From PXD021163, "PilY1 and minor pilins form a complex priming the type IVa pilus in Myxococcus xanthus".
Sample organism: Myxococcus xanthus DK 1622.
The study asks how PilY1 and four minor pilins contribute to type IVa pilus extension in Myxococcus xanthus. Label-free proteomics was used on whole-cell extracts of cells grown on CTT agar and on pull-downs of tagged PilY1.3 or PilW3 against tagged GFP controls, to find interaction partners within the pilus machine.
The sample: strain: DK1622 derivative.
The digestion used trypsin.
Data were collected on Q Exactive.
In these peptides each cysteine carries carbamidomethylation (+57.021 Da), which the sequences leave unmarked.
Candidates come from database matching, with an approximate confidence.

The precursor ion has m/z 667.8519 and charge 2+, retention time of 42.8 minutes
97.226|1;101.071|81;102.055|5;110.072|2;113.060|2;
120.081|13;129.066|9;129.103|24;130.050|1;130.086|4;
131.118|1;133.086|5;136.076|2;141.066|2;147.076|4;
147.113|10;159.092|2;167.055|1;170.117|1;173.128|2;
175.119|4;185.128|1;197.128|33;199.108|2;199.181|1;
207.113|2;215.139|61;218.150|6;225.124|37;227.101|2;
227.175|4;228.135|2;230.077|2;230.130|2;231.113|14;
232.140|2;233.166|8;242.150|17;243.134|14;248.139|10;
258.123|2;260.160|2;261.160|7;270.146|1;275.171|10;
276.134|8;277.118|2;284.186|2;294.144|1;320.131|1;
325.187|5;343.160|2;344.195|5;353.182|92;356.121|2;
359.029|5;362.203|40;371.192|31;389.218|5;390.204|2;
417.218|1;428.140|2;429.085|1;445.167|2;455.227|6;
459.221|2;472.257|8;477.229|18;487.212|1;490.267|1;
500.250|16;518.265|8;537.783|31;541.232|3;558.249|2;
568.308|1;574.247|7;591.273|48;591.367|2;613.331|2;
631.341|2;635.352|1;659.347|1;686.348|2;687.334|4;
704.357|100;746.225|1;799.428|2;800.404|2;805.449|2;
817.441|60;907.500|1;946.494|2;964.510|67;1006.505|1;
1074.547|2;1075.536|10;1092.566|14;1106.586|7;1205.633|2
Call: ELQFILNDSGAK
Match confidence: almost certain, 99%
Mods: none
Precursor mass error: +1.1 ppm
Explained intensity: 85%
Bonds covered: 10 of 11
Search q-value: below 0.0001
Protein: Long-chain-fatty-acid--CoA ligase (MXAN_2536, Q1D9B8)
Neutral mass: 1333.689 Da
Stretches of unproven order: E1-L2
Explained peaks: 101.071 -> immonium Q, 102.055 -> a(1), 120.081 -> immonium F, 129.066 -> internal GA, 129.103 -> y(1)-H2O, 130.086 -> y(1)-NH3, 147.113 -> y(1), 199.181 -> internal IL-CO, 215.139 -> a(2), 218.150 -> y(2), 225.124 -> b(2)-H2O, 227.175 -> internal IL, 228.135 -> internal LN, 230.077 -> internal ND, 233.166 -> internal FI-CO, 242.150 -> internal LQ, 243.134 -> b(2), 248.139 -> internal QF-CO, 261.160 -> internal FI, 275.171 -> y(3), 276.134 -> internal QF, 343.160 -> internal LND, 344.195 -> y(4)-H2O, 353.182 -> b(3)-H2O, 362.203 -> y(4), 371.192 -> b(3), 389.218 -> internal LQF, 459.221 -> y(5)-H2O, 477.229 -> y(5), 490.267 -> a(4), 500.250 -> b(4)-H2O, 518.265 -> b(4), 537.783 -> y(10)-H2O++, 574.247 -> y(6)-NH3, 591.273 -> y(6), 613.331 -> b(5)-H2O, 631.341 -> b(5), 686.348 -> y(7)-H2O, 687.334 -> y(7)-NH3, 704.357 -> y(7), 799.428 -> y(8)-H2O, 817.441 -> y(8), 946.494 -> y(9)-H2O, 964.510 -> y(9), 1075.536 -> y(10)-NH3, 1092.566 -> y(10)